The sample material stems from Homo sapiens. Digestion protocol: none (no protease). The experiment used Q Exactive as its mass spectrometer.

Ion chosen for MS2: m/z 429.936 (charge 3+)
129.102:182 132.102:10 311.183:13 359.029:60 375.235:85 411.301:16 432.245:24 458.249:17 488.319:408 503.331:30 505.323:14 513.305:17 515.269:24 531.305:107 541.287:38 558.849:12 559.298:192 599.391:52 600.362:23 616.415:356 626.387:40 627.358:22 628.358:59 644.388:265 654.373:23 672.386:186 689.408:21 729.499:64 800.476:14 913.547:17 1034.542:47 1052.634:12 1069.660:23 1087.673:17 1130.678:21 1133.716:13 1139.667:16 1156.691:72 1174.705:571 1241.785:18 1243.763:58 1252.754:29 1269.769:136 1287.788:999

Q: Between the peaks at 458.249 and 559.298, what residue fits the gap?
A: A gap of 101.049 fits threonine (T), residue mass 101.048.

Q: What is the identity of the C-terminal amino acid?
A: Leucine or isoleucine, L/I.

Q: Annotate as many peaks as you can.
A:
y1 132.102
y3 375.235
y4 488.319
y5 616.415
y6 729.499
y9 1133.716
b3 311.183
b4 458.249
b5 559.298
b6 672.386
b7 800.476
b9 1069.660
b10 1156.691
y5-NH3 599.391
y9-NH3(2+) 558.849
b5-H2O 541.287
b6-H2O 654.373
b9-NH3 1052.634
b10-NH3 1139.667
a5 531.305
a6 644.388
precursor 1287.788

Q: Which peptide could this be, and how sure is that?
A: GPRFTLKLRSL - 0.99

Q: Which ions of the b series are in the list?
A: b3, b4, b5, b6, b7, b9 and b10.

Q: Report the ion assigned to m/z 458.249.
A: The m/z 458.249 peak is b4, meaning the first 4 residues (GPRF), charge 1+.

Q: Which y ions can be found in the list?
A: y1, y3, y4, y5, y6 and y9.

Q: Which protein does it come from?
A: Ribosome production factor 1 (RPF1, Q9H9Y2), residues 309 to 319.